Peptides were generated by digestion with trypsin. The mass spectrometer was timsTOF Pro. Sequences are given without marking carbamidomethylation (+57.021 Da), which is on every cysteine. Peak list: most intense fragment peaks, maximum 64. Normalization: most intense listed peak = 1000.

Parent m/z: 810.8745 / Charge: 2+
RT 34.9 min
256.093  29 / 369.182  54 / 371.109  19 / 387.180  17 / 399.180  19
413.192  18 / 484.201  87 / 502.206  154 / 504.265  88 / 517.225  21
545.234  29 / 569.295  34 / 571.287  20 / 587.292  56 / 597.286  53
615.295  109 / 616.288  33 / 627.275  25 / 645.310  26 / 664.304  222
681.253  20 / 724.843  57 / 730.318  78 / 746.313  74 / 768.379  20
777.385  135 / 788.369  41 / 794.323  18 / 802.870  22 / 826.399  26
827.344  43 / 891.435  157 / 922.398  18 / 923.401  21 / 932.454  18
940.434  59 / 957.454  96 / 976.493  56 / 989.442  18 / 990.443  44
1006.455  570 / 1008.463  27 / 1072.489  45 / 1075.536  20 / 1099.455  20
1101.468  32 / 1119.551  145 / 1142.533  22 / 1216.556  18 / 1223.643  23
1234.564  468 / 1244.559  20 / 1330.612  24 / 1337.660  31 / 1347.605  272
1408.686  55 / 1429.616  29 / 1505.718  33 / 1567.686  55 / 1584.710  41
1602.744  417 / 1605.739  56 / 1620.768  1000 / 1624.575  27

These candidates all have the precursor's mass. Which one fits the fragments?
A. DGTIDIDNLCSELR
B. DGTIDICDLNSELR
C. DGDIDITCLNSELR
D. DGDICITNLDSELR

Select A (DGTIDIDNLCSELR). A count of matched b and y ions gives 13 for A, 8 for B, 4 for C and 2 for D.

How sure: very strong, 99%
Peak identities:
- b3-H2O+, 256.093
- b4-H2O+, 369.182
- b4+, 387.180
- b5-H2O+, 484.201
- b5+, 502.206
- y4+, 504.265
- b6-H2O+, 597.286
- b6+, 615.295
- y5+, 664.304
- y12++, 724.843
- b7+, 730.318
- y6+, 777.385
- b8-NH3+, 827.344
- y7+, 891.435
- b9-NH3+, 940.434
- b9+, 957.454
- y8-NH3+, 989.442
- y8+, 1006.455
- b10-H2O+, 1099.455
- y9+, 1119.551
- y10-H2O+, 1216.556
- y10+, 1234.564
- y11-NH3+, 1330.612
- b13-NH3+, 1429.616
- y13+, 1505.718